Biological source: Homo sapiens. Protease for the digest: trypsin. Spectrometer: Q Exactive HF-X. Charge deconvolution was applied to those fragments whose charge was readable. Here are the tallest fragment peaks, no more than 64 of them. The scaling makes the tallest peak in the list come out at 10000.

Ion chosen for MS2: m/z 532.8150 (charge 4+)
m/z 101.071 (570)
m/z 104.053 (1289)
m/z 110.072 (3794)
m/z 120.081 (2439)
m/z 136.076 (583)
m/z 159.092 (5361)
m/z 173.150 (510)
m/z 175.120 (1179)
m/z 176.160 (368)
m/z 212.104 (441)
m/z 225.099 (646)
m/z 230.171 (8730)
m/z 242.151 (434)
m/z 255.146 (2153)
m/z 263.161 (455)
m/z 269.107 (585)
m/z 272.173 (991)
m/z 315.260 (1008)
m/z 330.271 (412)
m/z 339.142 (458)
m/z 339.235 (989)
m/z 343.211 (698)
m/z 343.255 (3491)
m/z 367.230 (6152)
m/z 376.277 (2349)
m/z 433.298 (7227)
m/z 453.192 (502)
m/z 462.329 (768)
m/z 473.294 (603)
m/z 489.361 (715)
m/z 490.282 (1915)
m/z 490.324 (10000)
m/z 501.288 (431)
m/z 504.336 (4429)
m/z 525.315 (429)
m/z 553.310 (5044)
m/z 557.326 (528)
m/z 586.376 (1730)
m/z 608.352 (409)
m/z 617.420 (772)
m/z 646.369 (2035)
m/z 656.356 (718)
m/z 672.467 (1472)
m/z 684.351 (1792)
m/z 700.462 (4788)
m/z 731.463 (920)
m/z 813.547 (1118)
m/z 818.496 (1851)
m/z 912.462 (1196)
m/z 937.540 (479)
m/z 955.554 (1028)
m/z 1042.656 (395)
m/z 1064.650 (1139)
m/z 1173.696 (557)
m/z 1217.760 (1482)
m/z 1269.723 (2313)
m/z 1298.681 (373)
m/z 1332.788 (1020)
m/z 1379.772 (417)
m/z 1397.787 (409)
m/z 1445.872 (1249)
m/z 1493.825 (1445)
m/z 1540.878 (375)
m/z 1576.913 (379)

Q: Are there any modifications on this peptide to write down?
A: Yes, modified as follows: a TMT 6/10/11-plex tag on the N-terminus and a TMT 6/10/11-plex tag on K15.

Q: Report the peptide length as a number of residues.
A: Peptide length = 15 residues.

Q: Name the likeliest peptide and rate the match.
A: [TMT6plex]-LFPLIQTMHSNLAGK[TMT6plex]
Estimated probability: 99%
Also possible: none in contention

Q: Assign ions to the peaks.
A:
- 376.277: y1
- 433.298: y2
- 504.336: y3
- 617.420: y4
- 731.463: y5
- 818.496: y6
- 955.554: y7
- 343.255: b1
- 490.324: b2
- 700.462: b4
- 813.547: b5
- 1042.656: b7
- 1173.696: b8
- 1397.787: b10
- 937.540: y7-H2O
- 1298.681: y10-NH3
- 1379.772: b10-H2O
- 1493.825: b11-H2O
- 315.260: a1
- 462.329: a2
- 672.467: a4
- 225.099: HS internal
- 242.151: IQ internal
- 269.107: MH internal
- 339.142: HSN internal
- 101.071: Q immonium
- 104.053: M immonium
- 110.072: H immonium
- 120.081: F immonium
- 230.171: cleaved tag

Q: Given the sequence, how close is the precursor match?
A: The calculated m/z equals 532.8143; accordingly, the error equals +1.4 ppm.

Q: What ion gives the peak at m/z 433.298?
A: Ion y2 is the peak at m/z 433.298: the last 2 residues (GK), charge 1+.